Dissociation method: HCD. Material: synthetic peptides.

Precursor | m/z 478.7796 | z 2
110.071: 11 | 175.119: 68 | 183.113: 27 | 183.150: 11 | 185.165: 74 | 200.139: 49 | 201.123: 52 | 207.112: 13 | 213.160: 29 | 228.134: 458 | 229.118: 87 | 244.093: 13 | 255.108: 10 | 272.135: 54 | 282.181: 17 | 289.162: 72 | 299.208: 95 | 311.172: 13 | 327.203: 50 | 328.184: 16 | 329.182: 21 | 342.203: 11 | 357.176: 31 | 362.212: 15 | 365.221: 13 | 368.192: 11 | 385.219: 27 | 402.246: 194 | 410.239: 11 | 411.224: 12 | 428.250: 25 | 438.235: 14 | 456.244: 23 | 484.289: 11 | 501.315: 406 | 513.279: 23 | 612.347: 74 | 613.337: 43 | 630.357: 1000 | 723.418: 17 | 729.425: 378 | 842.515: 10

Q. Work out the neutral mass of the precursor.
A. 955.545 Da [(m/z − 1.00728) × 2].

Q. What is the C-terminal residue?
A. Arginine (R).

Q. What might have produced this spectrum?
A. GGLVEVINR
Est. probability: 99%

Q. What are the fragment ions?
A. y1 (175.119), LV-CO internal (185.165), a3 (200.139), VE-CO internal (201.123), LV internal (213.160), b3 (228.134), VE internal (229.118), y2-NH3 (272.135), y2 (289.162), a4 (299.208), b4 (327.203), VEV internal (328.184), LVE internal (342.203), y6²⁺ (365.221), y3-NH3 (385.219), y3 (402.246), a5 (428.250), b5-H2O (438.235), b5 (456.244), y4-NH3 (484.289), y4 (501.315), y5-H2O (612.347), y5 (630.357), y6 (729.425), y7 (842.515)